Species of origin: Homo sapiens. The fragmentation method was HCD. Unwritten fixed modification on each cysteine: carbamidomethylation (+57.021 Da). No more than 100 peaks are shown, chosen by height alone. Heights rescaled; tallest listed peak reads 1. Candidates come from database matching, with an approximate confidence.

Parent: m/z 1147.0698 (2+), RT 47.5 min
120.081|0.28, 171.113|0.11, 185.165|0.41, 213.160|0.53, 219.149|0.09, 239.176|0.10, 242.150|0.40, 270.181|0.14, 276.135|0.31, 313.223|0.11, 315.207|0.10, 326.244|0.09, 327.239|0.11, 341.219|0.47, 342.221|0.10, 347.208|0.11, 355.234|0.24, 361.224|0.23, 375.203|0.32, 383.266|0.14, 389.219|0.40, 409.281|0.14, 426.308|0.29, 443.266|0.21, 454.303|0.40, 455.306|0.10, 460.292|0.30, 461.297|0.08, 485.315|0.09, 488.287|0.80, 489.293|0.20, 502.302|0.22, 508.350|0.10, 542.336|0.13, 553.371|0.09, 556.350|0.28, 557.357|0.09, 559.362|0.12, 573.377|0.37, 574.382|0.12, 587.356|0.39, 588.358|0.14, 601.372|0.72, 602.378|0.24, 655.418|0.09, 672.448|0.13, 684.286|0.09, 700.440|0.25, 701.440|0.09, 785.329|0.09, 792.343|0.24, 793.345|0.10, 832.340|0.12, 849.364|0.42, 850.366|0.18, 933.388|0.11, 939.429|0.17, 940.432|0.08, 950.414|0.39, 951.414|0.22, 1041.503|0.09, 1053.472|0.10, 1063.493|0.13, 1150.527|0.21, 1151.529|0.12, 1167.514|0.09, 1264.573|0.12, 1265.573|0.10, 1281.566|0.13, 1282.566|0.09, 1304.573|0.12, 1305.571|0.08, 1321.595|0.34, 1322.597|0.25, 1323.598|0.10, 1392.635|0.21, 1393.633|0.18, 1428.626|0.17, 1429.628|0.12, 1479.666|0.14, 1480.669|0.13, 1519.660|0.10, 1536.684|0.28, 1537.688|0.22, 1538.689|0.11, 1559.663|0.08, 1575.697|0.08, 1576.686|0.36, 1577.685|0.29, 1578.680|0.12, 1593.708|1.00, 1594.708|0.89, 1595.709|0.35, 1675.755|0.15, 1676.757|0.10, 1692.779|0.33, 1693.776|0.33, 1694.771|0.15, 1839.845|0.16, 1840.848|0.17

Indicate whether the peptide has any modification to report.
No, none.

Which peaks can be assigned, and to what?
792.343 -> y6; 849.364 -> y7 +G; 950.414 -> y8 +T; 1063.493 -> y9 +L; 1150.527 -> y10 +S; 1264.573 -> y11 +N; 1321.595 -> y12 +G; 1392.635 -> y13 +A; 1479.666 -> y14 +S; 1536.684 -> y15 +G; 1593.708 -> y16 +G; 1692.779 -> y17 +V; 1839.845 -> y18 +F; 213.160 -> b2 +LV; 326.244 -> b3 +L; 383.266 -> b4 +G; 454.303 -> b5 +A; 601.372 -> b6 +F; 700.440 -> b7 +V; 832.340 -> y7-NH3; 933.388 -> y8-NH3; 1304.573 -> y12-NH3; 1519.660 -> y15-NH3; 1575.697 -> y16-H2O; 1576.686 -> y16-NH3; 1675.755 -> y17-NH3; 185.165 -> a2; 426.308 -> a5; 573.377 -> a6; 672.448 -> a7; 171.113 -> internal LG; 242.150 -> internal LGA; 270.181 -> internal VLG; 276.135 -> internal GAF; 341.219 -> internal VLGA; 375.203 -> internal GAFV; 389.219 -> internal LGAF; 120.081 -> imm(F); 342.221 -> internal VLGA 13C; 455.306 -> b5 13C; 574.382 -> a6 13C; 602.378 -> b6 13C; 701.440 -> b7 13C; 793.345 -> y6 13C; 850.366 -> y7 13C; 951.414 -> y8 13C; 1151.529 -> y10 13C; 1265.573 -> y11 13C; 1305.571 -> y12-NH3 13C; 1322.597 -> y12 13C; 1323.598 -> y12 13C2; 1393.633 -> y13 13C; 1480.669 -> y14 13C; 1537.688 -> y15 13C; 1538.689 -> y15 13C2; 1577.685 -> y16-NH3 13C; 1578.680 -> y16-NH3 13C2; 1594.708 -> y16 13C; 1595.709 -> y16 13C2; 1676.757 -> y17-NH3 13C; 1693.776 -> y17 13C; 1694.771 -> y17 13C2; 1840.848 -> y18 13C

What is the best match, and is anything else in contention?
LVLGAFVGGSAGNSLTGHNNNFF
Conf.: firm

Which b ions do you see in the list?
b2, b3, b4, b5, b6 and b7.

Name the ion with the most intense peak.
m/z 1593.708 is due to y16, that is, the last 16 residues (GGSAGNSLTGHNNNFF), charge 1+.

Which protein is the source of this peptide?
Ficolin-1 (FCN1, O00602), residues 234 to 256.